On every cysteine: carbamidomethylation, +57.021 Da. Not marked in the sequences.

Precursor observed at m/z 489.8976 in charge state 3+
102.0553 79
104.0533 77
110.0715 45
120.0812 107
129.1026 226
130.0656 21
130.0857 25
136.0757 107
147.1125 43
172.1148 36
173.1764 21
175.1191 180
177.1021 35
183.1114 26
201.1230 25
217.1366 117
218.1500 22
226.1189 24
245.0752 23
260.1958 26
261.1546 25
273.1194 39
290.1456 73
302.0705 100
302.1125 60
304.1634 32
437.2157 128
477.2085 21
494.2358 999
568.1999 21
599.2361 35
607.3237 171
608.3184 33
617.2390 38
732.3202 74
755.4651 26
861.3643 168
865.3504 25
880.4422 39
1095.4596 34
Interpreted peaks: 102.06 -> E immonium, 104.05 -> M immonium, 120.08 -> F immonium, 175.12 -> y1, 217.14 -> a2, 245.08 -> internal DE, 273.12 -> y2-NH3, 290.15 -> y2, 304.16 -> y5(2+), 437.22 -> y3, 477.21 -> y4-NH3, 494.24 -> y4, 607.32 -> y5, 732.32 -> b6, 861.36 -> b7, 1095.46 -> y9
Call: MLKDEDEIGFDR
Confidence: 99%
Close rivals: none close
Mods: none
Theoretical neutral mass: 1466.6711 Da
Precursor error: -0.1 ppm
Explained intensity: 68%

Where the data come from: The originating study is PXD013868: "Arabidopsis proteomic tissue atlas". This sample is of Arabidopsis thaliana origin. Sample conditions: strain: Columbia-0; genotype: wild type. Proteolysis: trypsin. Setup: Q Exactive HF, HCD.